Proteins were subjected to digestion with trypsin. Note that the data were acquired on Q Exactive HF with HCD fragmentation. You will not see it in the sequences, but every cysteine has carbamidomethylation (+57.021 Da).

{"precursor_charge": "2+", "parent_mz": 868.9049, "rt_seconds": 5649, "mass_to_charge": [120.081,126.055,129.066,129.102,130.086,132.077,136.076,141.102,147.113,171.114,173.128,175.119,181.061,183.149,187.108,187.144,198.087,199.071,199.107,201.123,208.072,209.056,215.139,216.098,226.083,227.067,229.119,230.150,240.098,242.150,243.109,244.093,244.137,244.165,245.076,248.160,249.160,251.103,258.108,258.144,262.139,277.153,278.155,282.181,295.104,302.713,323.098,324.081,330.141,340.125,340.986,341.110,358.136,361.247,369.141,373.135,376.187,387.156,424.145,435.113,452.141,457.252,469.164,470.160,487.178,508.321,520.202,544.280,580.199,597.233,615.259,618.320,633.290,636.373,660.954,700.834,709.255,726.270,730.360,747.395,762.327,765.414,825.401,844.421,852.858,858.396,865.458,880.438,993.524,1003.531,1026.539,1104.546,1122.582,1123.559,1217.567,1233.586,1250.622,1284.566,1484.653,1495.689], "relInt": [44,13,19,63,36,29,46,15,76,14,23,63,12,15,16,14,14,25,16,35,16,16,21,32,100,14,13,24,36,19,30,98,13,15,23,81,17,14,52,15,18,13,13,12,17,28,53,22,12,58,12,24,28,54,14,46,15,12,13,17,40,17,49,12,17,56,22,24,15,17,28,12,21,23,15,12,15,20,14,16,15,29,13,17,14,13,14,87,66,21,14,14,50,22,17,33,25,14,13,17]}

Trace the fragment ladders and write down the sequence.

Taking the precursor at m/z 868.9049 with its charge of 2+, we get a neutral mass of 1735.795 Da.

For the y series, read from the C-terminus and start from water plus a proton (19.018):
y1 147.113: +128.095 = K
y2 248.160: +101.047 = T
y3 361.247: +113.087 = L/I
y4 508.321: +147.074 = F
y5 636.373: +128.052 = Q
y6 765.414: +129.041 = E
y7 880.438: +115.024 = D
y8 993.524: +113.086 = L/I
y9 1122.582: +129.058 = E
y10 1250.622: +128.040 = Q
What is left from the last y ion to MH+: 486.18 = an unread stretch

b ions read from the N-terminal end; the starting point is a proton (1.007):
b2 244.093: +243.086 = a gap, perhaps D + Q, or E + N, or G + W
b3 358.136: +114.043 = N
b4 487.178: +129.042 = E

Result: [243.086 Da]NEQELDEQFLTK, incomplete where a mass is shown. L stands for leucine or isoleucine, which have the same mass.

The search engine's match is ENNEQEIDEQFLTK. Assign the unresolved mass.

EN weighs 243.086, for the gap of 243.086.
Whole peptide: calculated 1735.790 Da, measured 1735.795.

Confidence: 99%
What each peak is: immonium F at 120.081, y_1-H2O at 129.102, y_1-NH3 at 130.086, y_1 at 147.113, int. LT-CO at 187.144, int. ID-CO at 201.123, int. LT at 215.139, a_2 at 216.098, b_2-H2O at 226.083, b_2-NH3 at 227.067, int. ID at 229.119, y_2-H2O at 230.150, int. EQ-H2O at 240.098, b_2 at 244.093, int. DE at 245.076, y_2 at 248.160, int. EQ at 258.108, a_3 at 330.141, b_3-H2O at 340.125, b_3-NH3 at 341.110, b_3 at 358.136, y_3 at 361.247, int. DEQ at 373.135, b_4-H2O at 469.164, b_4-NH3 at 470.160, b_4 at 487.178, y_4 at 508.321, int. DEQF at 520.202, b_5-H2O at 597.233, y_5 at 636.373, b_6-H2O at 726.270, y_6-H2O at 747.395, y_6 at 765.414, y_7 at 880.438, y_8 at 993.524, y_9-H2O at 1104.546, y_9 at 1122.582, y_10-NH3 at 1233.586, y_10 at 1250.622